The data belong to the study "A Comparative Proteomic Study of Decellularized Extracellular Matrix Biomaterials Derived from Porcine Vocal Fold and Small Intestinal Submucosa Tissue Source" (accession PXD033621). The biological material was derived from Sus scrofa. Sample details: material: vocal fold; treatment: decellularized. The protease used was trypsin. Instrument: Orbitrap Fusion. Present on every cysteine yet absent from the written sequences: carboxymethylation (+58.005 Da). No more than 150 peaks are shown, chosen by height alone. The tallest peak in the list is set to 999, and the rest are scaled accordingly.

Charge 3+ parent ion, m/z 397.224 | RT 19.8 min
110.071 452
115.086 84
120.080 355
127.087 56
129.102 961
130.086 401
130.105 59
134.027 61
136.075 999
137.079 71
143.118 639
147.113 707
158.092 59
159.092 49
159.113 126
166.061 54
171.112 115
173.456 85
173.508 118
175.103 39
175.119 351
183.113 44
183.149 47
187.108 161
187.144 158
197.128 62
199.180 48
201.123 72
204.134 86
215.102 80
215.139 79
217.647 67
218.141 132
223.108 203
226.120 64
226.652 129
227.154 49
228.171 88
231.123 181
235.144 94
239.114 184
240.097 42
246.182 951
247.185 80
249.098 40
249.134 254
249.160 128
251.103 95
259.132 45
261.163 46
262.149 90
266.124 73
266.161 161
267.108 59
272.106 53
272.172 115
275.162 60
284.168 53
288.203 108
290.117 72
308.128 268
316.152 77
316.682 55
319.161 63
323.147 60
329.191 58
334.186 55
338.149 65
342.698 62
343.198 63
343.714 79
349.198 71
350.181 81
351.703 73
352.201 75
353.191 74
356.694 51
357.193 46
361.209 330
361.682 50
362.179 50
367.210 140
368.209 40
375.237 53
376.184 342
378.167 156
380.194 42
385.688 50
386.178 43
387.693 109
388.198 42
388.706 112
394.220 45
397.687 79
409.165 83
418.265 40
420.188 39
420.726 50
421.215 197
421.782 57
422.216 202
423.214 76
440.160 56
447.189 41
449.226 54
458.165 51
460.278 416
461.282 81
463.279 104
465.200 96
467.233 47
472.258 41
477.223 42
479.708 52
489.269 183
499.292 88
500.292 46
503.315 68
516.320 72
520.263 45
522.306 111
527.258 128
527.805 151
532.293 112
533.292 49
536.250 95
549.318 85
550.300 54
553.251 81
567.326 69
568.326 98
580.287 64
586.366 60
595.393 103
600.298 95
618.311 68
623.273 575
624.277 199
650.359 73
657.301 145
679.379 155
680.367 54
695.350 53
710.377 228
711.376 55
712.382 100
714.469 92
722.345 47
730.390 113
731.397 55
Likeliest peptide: KHTLSYVDVK (confidence 99%)
Modified residues: none
Chemical formula: C54H88N14O16
Calculated mass: 1188.6503 Da
Share of listed intensity explained: 41%
Bonds covered: 8 of 9
Order not shown by the fragments: K1-H2
Fragment assignments:
| m/z | ion |
|---|---|
| 110.071 | immonium H |
| 129.102 | y1-H2O |
| 130.086 | y1-NH3 |
| 130.105 | y1-H2O iso1 |
| 136.075 | immonium Y |
| 137.079 | immonium Y iso1 |
| 147.113 | y1 |
| 175.103 | b3-H2O++ |
| 228.171 | y2-H2O |
| 246.182 | y2 |
| 247.185 | y2 iso1 |
| 249.134 | b2-NH3 |
| 266.161 | b2 |
| 275.162 | b5-H2O++ |
| 284.168 | b5++ |
| 334.186 | internal HTL-H2O |
| 343.198 | y3-H2O |
| 349.198 | b3-H2O |
| 350.181 | b3-NH3 |
| 352.201 | internal HTL |
| 356.694 | b6-H2O++ |
| 357.193 | b6-H2O++ iso1 |
| 361.209 | y3 |
| 367.210 | b3 |
| 368.209 | b3 iso1 |
| 378.167 | internal YVD |
| 460.278 | y4 |
| 461.282 | y4 iso1 |
| 465.200 | internal SYVD |
| 549.318 | b5-H2O |
| 550.300 | b5-NH3 |
| 567.326 | b5 |
| 710.377 | y6 |
| 711.376 | y6 iso1 |
| 712.382 | b6-H2O |
| 730.390 | b6 |
| 731.397 | b6 iso1 |